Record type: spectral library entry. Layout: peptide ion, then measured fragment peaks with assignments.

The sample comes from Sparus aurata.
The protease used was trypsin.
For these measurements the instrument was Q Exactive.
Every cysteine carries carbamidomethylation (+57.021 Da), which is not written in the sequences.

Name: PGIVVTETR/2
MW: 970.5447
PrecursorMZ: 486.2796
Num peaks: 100
70.065 94 imm P
72.081 14 imm V
74.060 3 imm T
75.055 12
84.044 8 imm E-H2O
84.081 7
86.096 93 imm L/I
87.055 5
101.071 12
102.055 8 imm E
104.053 4
110.071 13
112.086 3 imm R-NH3
115.050 13
115.086 2
120.080 3
127.050 5
127.086 9 a2
129.065 5
129.101 9
130.085 5
132.076 2
136.075 2
141.065 3
144.076 2
147.112 8
155.080 82 b2
157.133 3
158.091 4 y1-NH3
169.060 4
169.132 16
171.112 4 internal-GI
172.070 17
173.127 2 internal-VT-CO
175.118 22 y1
180.101 3
183.111 4 internal-VT-H2O
185.163 5
186.086 37
189.097 27
196.143 2
197.127 8
199.106 3
199.179 2
201.122 2 internal-VT
214.153 3
215.137 6
217.135 8
218.148 2
221.127 3
222.630 4
225.122 3
228.132 3
240.169 12 a3
242.148 2
243.107 9
243.132 2
244.164 6
254.148 5
255.107 3
257.158 2
259.138 3 y2-NH3
268.164 40 b3
272.133 4
276.165 17 y2
282.118 4
282.143 3
283.102 4
299.169 5
300.128 27
302.180 4
311.169 4
339.164 3
339.237 10 a4
347.201 3
354.163 3
367.231 12 b4
368.190 20
378.173 2
385.217 10
390.737 4
396.184 10
405.206 2 y3
413.211 13
415.226 4
426.242 4
427.226 8
444.253 100
481.273 6
498.298 2
506.254 19 y4
528.310 3
557.336 50
599.348 2
605.321 33 y5
670.419 31
704.388 37 y6
817.472 7 y7
834.388 5
874.492 21 y8
P(correct): 99%